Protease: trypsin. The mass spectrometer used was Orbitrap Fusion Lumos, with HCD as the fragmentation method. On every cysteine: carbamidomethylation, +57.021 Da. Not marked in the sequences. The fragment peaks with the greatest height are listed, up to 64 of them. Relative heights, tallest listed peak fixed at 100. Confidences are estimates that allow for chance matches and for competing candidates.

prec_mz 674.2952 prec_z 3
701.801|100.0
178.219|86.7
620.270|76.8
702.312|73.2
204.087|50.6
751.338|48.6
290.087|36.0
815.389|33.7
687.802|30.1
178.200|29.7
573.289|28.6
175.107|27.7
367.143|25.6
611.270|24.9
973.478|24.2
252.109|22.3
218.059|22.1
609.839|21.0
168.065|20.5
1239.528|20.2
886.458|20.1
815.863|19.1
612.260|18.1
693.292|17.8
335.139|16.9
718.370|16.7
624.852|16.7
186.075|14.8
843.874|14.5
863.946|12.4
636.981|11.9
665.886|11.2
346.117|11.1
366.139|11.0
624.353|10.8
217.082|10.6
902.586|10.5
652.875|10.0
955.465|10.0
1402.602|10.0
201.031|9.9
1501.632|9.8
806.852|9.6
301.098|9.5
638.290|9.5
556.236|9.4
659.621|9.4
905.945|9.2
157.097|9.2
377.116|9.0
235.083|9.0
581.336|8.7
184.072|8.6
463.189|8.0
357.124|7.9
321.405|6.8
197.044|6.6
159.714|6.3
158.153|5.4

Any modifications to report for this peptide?
No modification to report.

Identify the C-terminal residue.
Valine, V.

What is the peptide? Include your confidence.
- NHCQNRDVSQYVQGCGV - confident

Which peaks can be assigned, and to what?
b11++ (701.801), b10++ (620.270), b12++ (751.338), y2 (175.107), b10-H2O++ (611.270), b2 (252.109), b10 (1239.528), b11-NH3++ (693.292), y3 (335.139), b14++ (843.874), int QGC (346.117), b11 (1402.602), b13-NH3++ (806.852), b9++ (556.236), y2-H2O (157.097), b2-NH3 (235.083), b7++ (463.189)

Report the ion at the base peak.
Assignment for m/z 701.801: b11++, i.e. the first 11 residues (NHCQNRDVSQY), charge 2+.